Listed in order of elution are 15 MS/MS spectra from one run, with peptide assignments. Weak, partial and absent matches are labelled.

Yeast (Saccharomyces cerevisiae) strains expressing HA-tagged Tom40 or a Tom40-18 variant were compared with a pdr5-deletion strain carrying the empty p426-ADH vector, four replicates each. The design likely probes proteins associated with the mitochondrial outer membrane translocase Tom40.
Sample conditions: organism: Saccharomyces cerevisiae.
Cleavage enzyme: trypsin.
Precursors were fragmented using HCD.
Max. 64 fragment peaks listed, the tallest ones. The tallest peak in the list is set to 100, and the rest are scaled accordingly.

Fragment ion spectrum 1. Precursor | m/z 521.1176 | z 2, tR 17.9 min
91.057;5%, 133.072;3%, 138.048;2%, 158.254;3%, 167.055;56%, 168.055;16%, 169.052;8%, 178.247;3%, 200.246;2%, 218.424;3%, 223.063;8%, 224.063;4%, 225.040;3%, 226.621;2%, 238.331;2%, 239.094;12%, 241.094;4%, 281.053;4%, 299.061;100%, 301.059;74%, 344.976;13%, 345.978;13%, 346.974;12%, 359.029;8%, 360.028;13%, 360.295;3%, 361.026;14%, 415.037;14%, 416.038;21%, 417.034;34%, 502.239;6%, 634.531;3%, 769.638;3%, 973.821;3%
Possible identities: no peptide assigned

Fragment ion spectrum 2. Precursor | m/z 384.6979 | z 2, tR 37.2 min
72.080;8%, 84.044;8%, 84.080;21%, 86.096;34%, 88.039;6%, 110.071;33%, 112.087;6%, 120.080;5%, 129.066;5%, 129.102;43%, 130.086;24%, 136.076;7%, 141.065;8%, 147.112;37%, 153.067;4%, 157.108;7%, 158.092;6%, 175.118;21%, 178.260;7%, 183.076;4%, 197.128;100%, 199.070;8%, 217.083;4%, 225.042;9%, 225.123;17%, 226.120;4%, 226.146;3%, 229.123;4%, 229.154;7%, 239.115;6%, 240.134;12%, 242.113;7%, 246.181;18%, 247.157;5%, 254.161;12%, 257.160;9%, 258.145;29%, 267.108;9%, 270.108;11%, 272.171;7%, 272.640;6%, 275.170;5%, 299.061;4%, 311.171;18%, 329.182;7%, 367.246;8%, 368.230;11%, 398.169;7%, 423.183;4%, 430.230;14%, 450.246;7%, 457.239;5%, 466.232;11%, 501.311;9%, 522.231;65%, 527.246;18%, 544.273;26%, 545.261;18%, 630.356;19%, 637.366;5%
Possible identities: unassigned

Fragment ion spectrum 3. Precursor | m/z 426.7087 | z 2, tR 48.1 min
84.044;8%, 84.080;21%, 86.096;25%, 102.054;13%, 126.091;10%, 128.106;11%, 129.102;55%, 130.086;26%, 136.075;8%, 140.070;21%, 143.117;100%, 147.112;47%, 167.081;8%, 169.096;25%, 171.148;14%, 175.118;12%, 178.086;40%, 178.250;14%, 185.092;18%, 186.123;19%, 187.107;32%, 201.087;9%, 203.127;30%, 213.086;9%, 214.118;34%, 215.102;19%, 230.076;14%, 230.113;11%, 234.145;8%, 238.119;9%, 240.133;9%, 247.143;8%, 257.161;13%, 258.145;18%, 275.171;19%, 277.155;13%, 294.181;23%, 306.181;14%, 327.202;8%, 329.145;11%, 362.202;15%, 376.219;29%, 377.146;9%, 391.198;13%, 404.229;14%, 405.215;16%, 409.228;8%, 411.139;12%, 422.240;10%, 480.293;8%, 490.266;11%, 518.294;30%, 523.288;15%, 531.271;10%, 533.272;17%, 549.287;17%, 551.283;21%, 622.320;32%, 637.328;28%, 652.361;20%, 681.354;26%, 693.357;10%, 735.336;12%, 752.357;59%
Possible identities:
  ETAEQFK [high, 90%]
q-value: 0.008
Fragment matches:
mz,ion
147.112,y1
294.181,y2
422.240,y3
551.283,y4
622.320,y5
129.102,y1-H2O
130.086,y1-NH3
277.155,y2-NH3
404.229,y3-H2O
405.215,y3-NH3
533.272,y4-H2O
213.086,b2-H2O
102.054,a1
84.044,E-H2O immonium
84.080,K-NH3 immonium

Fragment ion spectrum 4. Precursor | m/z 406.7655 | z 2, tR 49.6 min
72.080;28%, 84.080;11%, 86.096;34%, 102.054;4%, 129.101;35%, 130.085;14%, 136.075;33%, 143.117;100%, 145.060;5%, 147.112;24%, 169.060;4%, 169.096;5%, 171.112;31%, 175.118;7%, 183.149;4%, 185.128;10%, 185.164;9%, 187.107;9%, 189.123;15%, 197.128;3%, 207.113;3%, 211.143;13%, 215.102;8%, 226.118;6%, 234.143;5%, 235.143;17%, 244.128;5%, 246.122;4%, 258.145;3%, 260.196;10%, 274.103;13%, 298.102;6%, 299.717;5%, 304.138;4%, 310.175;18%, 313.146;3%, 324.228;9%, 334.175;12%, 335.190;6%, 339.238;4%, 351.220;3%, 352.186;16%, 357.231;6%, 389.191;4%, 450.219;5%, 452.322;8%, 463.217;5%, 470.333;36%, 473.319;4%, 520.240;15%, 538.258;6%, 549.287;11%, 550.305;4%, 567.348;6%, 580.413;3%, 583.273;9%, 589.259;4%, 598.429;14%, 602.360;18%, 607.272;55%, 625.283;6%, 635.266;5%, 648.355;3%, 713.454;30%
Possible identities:
  VDKPLLK [moderate, 80%]
  another sequence or form [very low, 20%]
Fragment matches:
mz,ion
147.112,y1
260.196,y2
470.333,y4
598.429,y5
299.717,y5^2
713.454,y6
357.231,y6^2
215.102,b2
129.101,y1-H2O
130.085,y1-NH3
452.322,y4-H2O
187.107,a2
324.228,int(PLL)
339.238,int(KPL)
72.080,V immonium
84.080,K-NH3 immonium
86.096,L/I immonium

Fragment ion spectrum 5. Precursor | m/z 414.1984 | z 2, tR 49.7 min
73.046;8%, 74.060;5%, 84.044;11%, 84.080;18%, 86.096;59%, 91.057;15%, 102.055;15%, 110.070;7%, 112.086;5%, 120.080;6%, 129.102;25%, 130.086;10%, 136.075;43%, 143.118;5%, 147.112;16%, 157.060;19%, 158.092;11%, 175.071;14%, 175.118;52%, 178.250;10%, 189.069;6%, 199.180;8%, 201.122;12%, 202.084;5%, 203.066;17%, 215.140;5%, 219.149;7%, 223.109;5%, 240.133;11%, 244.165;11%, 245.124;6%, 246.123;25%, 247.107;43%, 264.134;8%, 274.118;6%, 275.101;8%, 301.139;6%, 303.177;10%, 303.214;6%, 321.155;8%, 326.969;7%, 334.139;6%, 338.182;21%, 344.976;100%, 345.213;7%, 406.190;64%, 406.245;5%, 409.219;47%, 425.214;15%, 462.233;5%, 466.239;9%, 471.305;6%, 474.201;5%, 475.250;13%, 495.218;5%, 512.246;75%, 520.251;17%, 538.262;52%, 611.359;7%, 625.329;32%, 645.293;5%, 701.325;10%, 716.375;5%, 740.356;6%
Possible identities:
  SDISYSR [high, 85%]
  another sequence or form [very low, 15%]
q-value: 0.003
Fragment matches:
mz,ion
175.118,y1
425.214,y3
512.246,y4
625.329,y5
740.356,y6
203.066,b2
158.092,y1-NH3
245.124,y2-NH3
495.218,y4-NH3
175.071,a2
86.096,L/I immonium
112.086,R-NH3 immonium
136.075,Y immonium

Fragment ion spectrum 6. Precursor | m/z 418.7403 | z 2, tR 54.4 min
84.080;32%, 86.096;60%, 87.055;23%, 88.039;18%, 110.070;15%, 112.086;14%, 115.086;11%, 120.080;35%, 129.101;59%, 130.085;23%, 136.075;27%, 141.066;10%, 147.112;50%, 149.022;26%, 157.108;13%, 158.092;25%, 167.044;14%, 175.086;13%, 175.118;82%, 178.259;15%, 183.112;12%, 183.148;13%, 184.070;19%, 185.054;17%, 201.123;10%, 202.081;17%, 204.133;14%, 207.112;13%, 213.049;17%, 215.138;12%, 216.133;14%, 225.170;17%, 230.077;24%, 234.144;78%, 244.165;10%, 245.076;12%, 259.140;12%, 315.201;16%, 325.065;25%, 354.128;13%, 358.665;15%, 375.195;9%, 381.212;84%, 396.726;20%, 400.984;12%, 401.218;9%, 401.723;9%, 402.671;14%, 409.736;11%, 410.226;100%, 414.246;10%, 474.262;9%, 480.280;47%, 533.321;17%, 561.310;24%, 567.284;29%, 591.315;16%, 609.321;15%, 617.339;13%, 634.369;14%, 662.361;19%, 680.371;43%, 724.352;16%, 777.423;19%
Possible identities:
  RLGSFTR [high, 85%]
  another sequence or form [very low, 15%]
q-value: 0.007
Fragment matches:
mz,ion
175.118,y1
567.284,y5
680.371,y6
414.246,b4
561.310,b5
662.361,b6
157.108,y1-H2O
158.092,y1-NH3
259.140,y2-NH3
533.321,a5
634.369,a6
409.736,parent-H2O^2
410.226,parent-NH3^2
86.096,L/I immonium
112.086,R-NH3 immonium
120.080,F immonium

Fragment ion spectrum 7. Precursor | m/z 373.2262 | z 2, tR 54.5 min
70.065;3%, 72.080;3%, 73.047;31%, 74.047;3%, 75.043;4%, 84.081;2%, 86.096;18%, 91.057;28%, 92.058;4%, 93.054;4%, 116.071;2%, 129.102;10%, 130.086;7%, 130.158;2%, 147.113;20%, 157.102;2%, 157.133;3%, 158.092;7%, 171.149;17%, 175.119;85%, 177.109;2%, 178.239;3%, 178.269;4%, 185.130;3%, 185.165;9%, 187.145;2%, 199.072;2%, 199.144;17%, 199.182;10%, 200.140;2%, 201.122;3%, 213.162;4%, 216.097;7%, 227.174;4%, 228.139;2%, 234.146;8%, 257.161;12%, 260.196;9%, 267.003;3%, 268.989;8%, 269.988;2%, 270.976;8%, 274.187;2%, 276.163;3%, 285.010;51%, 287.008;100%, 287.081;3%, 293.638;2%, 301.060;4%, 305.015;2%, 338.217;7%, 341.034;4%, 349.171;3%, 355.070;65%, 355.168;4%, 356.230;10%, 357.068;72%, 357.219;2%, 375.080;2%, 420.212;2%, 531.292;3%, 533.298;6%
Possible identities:
  IVLADSK [moderate, 75%]
  another sequence or form [very low, 25%]
Fragment matches:
mz,ion
147.113,y1
234.146,y2
349.171,y3
420.212,y4
533.298,y5
213.162,b2
129.102,y1-H2O
130.086,y1-NH3
185.165,a2
72.080,V immonium
84.081,K-NH3 immonium
86.096,L/I immonium

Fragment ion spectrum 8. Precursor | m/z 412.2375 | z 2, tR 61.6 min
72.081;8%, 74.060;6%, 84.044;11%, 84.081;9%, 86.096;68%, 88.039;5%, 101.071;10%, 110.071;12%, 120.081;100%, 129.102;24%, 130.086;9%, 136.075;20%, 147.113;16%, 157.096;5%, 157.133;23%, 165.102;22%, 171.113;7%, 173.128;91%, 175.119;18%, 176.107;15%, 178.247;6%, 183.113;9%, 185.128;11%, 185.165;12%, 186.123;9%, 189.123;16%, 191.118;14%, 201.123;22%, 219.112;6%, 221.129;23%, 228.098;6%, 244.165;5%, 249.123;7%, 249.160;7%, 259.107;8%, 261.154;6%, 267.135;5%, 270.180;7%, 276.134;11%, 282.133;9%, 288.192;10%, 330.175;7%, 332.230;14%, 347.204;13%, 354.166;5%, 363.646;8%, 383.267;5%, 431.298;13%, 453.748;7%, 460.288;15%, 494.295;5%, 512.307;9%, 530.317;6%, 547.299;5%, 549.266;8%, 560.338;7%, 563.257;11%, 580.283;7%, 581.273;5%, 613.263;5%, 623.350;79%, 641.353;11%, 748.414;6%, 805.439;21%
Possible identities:
  TVYLTAR [low, 55%]
  another sequence or form [low, 45%]
Fragment matches:
mz,ion
175.119,y1
347.204,y3
460.288,y4
623.350,y5
201.123,b2
330.175,y3-NH3
183.113,b2-H2O
74.060,a1
173.128,a2
72.081,V immonium
86.096,L/I immonium
136.075,Y immonium

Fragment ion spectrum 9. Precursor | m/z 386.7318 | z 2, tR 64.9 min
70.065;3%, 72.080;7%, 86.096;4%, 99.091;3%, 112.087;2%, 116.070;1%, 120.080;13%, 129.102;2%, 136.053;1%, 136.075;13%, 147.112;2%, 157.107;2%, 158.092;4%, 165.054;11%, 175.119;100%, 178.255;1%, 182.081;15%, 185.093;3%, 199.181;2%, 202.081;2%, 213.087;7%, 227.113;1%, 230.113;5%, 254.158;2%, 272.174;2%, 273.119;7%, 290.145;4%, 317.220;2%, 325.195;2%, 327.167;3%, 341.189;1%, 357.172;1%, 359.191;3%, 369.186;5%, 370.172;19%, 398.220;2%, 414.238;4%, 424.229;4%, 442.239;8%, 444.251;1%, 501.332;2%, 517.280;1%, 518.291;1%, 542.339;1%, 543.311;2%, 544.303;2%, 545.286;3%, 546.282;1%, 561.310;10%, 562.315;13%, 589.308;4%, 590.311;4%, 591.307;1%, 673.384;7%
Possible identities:
  VGDLAGIK [low, 45%]
  another sequence or form [low, 55%]
Fragment matches:
mz,ion
147.112,y1
317.220,y3
501.332,y5
673.384,y7
129.102,a2
72.080,V immonium
86.096,L/I immonium

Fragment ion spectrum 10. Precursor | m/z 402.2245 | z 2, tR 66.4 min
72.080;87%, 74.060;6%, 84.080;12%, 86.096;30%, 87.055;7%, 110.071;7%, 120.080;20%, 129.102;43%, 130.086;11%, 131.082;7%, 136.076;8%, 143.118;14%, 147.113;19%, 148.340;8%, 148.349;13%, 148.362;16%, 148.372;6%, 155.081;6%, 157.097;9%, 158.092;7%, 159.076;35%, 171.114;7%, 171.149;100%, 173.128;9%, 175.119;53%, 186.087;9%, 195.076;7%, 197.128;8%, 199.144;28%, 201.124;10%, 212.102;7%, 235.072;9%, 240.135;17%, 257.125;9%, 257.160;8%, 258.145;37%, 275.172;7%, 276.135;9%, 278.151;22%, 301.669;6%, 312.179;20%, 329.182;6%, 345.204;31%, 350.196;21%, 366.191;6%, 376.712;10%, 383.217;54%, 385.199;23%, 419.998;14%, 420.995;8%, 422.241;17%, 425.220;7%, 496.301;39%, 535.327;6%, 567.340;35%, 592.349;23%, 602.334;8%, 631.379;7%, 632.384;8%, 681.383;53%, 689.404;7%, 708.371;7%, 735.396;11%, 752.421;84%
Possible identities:
  NPGLFQK [high, 95%]
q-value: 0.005
Fragment matches:
mz,ion
147.113,y1
275.172,y2
422.241,y3
535.327,y4
592.349,y5
689.404,y6
345.204,y6^2
212.102,b2
129.102,y1-H2O
130.086,y1-NH3
257.160,y2-H2O
258.145,y2-NH3
195.076,b2-NH3
87.055,a1
84.080,K-NH3 immonium
86.096,L/I immonium
120.080,F immonium

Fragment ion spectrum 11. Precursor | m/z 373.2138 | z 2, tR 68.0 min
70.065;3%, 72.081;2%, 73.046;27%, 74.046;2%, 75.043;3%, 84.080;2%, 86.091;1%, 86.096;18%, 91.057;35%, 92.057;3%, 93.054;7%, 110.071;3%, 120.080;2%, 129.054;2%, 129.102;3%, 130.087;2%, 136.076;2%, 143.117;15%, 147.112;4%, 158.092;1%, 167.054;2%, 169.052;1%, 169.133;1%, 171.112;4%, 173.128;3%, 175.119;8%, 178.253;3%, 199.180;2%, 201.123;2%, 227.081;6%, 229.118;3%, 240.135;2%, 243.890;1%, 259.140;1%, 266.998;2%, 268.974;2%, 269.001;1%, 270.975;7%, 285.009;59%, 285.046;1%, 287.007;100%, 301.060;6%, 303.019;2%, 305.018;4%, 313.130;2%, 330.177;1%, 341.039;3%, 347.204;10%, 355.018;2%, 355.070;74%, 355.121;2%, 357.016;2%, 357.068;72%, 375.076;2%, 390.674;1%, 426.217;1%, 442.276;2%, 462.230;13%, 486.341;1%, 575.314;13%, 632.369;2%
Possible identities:
  GLLDATR [very low, 35%]
  GILDATR [very low, 15%]
  another sequence or form [low, 50%]
These differ only by I and L, which have the same mass.
Fragment matches (best match):
mz,ion
175.119,y1
347.204,y3
462.230,y4
575.314,y5
171.112,b2
158.092,y1-NH3
259.140,y2-NH3
330.177,y3-NH3
143.117,a2
86.096,L/I immonium

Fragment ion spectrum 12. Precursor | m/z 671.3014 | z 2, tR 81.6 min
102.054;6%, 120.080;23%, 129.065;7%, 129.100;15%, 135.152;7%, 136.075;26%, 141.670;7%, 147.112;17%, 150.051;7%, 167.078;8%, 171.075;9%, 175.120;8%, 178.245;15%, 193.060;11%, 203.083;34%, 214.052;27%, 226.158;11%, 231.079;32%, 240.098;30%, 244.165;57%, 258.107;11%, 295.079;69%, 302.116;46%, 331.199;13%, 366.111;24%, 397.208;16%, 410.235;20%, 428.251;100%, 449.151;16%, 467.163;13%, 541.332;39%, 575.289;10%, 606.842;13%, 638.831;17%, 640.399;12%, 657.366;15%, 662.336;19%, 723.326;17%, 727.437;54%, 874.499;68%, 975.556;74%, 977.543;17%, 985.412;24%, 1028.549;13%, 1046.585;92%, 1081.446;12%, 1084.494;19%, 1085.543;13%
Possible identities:
  EQVDFDEFANK [moderate, 75%]
  another sequence or form [very low, 25%]
Fragment matches:
mz,ion
147.112,y1
723.326,y6
985.412,y8
1084.494,y9
258.107,b2
1081.446,b9
129.100,y1-H2O
240.098,b2-H2O
102.054,a1
120.080,F immonium

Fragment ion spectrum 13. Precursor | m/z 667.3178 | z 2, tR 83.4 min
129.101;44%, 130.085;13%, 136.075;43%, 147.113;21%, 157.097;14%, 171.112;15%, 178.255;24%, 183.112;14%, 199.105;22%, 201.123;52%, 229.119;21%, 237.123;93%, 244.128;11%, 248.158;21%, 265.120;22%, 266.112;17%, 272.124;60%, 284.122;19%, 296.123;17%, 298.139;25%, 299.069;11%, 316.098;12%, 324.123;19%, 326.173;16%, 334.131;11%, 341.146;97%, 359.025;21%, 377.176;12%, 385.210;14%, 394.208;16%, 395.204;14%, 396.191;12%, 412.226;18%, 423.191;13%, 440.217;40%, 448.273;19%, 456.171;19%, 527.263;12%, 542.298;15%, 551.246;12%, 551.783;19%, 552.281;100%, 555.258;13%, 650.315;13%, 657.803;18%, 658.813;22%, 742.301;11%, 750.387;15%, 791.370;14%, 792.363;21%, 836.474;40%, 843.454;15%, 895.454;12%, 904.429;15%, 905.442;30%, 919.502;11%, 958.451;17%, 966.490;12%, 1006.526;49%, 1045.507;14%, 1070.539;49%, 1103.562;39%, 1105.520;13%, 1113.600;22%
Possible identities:
  SSNSDTSIFFTK [moderate, 80%]
  another sequence or form [very low, 20%]
Fragment matches:
mz,ion
147.113,y1
248.158,y2
542.298,y4
843.454,y7
1045.507,y9
129.101,y1-H2O
130.085,y1-NH3
658.813,parent-NH3^2

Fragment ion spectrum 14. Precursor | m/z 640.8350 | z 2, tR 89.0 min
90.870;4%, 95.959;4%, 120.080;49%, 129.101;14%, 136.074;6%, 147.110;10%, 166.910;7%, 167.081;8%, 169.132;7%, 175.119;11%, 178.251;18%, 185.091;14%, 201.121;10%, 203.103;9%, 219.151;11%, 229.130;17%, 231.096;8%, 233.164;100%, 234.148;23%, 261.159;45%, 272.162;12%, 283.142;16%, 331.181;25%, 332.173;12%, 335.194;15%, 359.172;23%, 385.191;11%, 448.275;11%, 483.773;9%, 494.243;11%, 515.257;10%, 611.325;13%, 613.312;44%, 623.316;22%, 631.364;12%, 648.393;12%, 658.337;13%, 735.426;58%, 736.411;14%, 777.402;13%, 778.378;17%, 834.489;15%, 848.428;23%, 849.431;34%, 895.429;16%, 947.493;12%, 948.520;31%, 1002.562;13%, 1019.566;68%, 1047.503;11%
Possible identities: unidentified
Part of the spectrum fits: FLANVSTVLTSK [z=2] - b2 261.159, y3 335.194, y4 448.275, y6 648.393, y7 735.426, y8 834.489

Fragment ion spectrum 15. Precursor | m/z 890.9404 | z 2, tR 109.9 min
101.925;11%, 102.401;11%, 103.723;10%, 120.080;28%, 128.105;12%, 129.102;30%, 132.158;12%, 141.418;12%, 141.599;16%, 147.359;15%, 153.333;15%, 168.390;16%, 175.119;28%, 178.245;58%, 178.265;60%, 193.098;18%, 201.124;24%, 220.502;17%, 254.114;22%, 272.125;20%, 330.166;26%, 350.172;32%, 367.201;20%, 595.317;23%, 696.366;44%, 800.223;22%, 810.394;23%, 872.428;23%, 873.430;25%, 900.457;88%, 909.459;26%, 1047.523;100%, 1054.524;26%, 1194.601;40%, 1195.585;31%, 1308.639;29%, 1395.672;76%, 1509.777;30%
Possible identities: not identified